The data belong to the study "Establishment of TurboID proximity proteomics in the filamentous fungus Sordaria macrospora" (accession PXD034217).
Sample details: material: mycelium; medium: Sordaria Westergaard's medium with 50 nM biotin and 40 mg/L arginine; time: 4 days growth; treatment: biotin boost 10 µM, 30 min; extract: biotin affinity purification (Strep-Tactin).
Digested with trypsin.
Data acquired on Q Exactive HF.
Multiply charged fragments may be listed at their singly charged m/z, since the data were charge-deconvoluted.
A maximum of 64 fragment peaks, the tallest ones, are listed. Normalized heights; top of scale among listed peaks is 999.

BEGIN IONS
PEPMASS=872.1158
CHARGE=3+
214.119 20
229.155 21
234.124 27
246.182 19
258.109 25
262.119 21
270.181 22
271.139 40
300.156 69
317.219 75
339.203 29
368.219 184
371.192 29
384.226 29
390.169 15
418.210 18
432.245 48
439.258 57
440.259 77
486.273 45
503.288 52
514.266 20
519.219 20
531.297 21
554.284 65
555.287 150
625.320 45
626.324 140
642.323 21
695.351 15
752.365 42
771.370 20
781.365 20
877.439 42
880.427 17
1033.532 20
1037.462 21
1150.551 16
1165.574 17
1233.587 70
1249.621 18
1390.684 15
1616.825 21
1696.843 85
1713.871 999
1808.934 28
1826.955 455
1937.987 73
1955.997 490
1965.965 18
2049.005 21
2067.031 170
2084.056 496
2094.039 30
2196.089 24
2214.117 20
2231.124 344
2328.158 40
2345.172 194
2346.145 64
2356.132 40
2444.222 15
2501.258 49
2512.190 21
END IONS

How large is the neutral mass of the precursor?
It is 2613.326 Da, since (m/z − 1.00728) × 3 gives that value.

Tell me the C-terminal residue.
Arginine, written R.

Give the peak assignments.
y7 = 877.439, y8 = 1037.462, y10 = 1233.587, y11^2 = 695.351, y12^2 = 752.365, y13 = 1616.825, y14 = 1713.871, y15 = 1826.955, y16 = 1955.997, y17 = 2084.056, y18 = 2231.124, y19 = 2345.172, y20 = 2444.222, y21 = 2501.258, b3 = 270.181, b4 = 384.226, b5 = 531.297, y14-NH3 = 1696.843, y16-H2O = 1937.987, y17-NH3 = 2067.031, y17-H2O^2 = 1033.532, y18-NH3 = 2214.117, y19-NH3 = 2328.158, b5-NH3 = 514.266, b6-NH3 = 642.323, b7-NH3 = 771.370, int. VN = 214.119, int. NF-CO = 234.124, int. QE = 258.109, int. NF = 262.119, int. GVN = 271.139, int. QEL = 371.192, int. GVNF = 418.210, int. NFQE = 519.219

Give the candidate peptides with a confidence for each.
LGVNFQELPINRPVC(cam)PVMNFNR
Match confidence: 99%

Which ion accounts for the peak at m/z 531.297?
Ion: b5. m/z: 531.297. Corresponds to the first 5 residues (LGVNF), charge 1+.

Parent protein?
Catalase (SMACR_04557, A0A8S8ZIV8), residues 416 to 437.

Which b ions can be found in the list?
b3, b4 and b5.